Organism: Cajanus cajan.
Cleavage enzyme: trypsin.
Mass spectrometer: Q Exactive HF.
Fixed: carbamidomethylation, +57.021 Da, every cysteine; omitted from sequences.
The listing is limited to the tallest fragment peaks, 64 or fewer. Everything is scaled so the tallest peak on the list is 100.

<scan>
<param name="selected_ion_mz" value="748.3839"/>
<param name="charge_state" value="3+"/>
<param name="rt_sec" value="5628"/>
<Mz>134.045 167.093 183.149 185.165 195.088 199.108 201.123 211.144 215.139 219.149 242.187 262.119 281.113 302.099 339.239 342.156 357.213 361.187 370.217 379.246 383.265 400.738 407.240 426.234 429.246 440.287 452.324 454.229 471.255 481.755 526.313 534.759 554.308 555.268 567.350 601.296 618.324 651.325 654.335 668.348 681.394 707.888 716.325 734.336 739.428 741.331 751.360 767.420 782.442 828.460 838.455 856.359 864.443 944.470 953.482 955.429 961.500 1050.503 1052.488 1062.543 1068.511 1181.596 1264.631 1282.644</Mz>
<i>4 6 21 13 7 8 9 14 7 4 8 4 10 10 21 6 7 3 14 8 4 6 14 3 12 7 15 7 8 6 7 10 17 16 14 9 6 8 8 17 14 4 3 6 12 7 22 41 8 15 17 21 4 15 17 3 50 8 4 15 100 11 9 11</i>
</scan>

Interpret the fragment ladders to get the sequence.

Precursor m/z = 748.3839, charge = 3+, neutral mass = 2242.130 Da.

y-ion series, C-terminus onward, starting at 19.018 (water plus a proton):
y1 134.045: +115.027 = D
y2 281.113: +147.068 = F
y? 751.360: +470.247 = an open gap
y? 864.443: +113.083 = L/I
y? 961.500: +97.057 = P
y? 1062.543: +101.043 = T
Mass difference, last y ion to MH+: 1180.59 = an open gap

Here is the b series, read from the N-terminus and starting from a proton (1.007):
b? 407.240: +406.233 = an open gap
b? 554.308: +147.068 = F
b? 668.348: +114.040 = N
b? 767.420: +99.072 = V
b? 838.455: +71.035 = A
b? 953.482: +115.027 = D
b? 1068.511: +115.029 = D
b? 1181.596: +113.085 = L/I
b? 1282.644: +101.048 = T

Sequence with mass gaps: <406.233>FNVADDLTPL<470.247>FD. Each L may be isoleucine.

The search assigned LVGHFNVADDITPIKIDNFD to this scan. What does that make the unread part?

Gap 406.233 -> LVGH (406.233)
Gap 470.247 -> KIDN (470.249)
The whole peptide comes to 2242.127 Da, against 2242.130 measured.

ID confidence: 99%
Peaks accounted for: y(1)+ 134.05; internal GH-CO 167.09; internal PI-CO 183.15; a(2)+ 185.17; internal GH 195.09; internal TP 199.11; internal PI 211.14; internal IT 215.14; a(3)+ 242.19; internal FN 262.12; y(2)+ 281.11; internal ADD 302.10; internal PIK 339.24; internal GHF 342.16; internal KID 357.21; internal FNV 361.19; a(4)+ 379.25; b(4)+ 407.24; internal TPIK 440.29; internal PIKI 452.32; internal KIDN 471.26; a(5)+ 526.31; b(10)++ 534.76; b(5)+ 554.31; internal PIKID 567.35; b(6)-NH3+ 651.33; b(6)+ 668.35; internal PIKIDN 681.39; y(6)-NH3+ 734.34; a(7)+ 739.43; y(6)+ 751.36; b(7)+ 767.42; b(8)+ 838.46; y(7)+ 864.44; y(8)-NH3+ 944.47; b(9)+ 953.48; y(8)+ 961.50; b(10)-H2O+ 1050.50; y(9)+ 1062.54; b(10)+ 1068.51; b(11)+ 1181.60; b(12)-H2O+ 1264.63; b(12)+ 1282.64